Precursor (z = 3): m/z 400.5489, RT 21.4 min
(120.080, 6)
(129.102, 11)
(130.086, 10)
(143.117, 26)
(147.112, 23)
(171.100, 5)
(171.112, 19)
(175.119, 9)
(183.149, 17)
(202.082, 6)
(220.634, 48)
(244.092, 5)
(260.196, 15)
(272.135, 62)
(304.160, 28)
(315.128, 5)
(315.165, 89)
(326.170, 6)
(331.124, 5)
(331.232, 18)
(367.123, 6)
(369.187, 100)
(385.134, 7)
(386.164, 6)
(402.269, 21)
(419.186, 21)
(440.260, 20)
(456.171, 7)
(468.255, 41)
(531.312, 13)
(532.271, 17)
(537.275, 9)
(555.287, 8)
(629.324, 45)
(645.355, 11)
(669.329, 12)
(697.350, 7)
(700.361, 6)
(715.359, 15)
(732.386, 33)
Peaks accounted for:
ion	m/z
y1	147.112
y2	260.196
y3	331.232
y4	402.269
y5	531.312
y6	645.355
y7	732.386
b2	272.135
b3	369.187
b4	468.255
b5	555.287
b6	669.329
y1-H2O	129.102
y1-NH3	130.086
y7-NH3	715.359
b5-H2O	537.275
a4	440.260
internal-SN	202.082
internal-NE	244.092
internal-NEA	315.128
internal-SNE	331.124
internal-NEAA	386.164
Call: RDPVSNEAAIK
Certainty: high
Calculated monoisotopic mass: 1198.6306 Da
Mass error: -4.8 ppm
Protein match: NADH-quinone oxidoreductase subunit N (nuoN, A0A060HFK6)
Location: 155-165
Neutral mass: 1198.625 Da
Stretches of unproven order: R1-D2

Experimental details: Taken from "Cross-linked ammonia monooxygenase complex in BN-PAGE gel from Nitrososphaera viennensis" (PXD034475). Species sampled: Nitrososphaera viennensis EN76. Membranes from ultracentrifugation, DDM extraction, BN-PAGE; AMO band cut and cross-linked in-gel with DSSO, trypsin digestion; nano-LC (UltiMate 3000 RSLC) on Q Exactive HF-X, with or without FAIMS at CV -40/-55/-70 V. Conditions of this sample: strain: EN76; material: membrane protein complex (ammonia monooxygenase band); treatment: DSSO cross-linking; medium: freshwater medium with ammonium chloride and pyruvate, continuous culture; extract: DDM membrane extract, BN-PAGE band 7. Digestion: trypsin. Method used for fragmentation: HCD.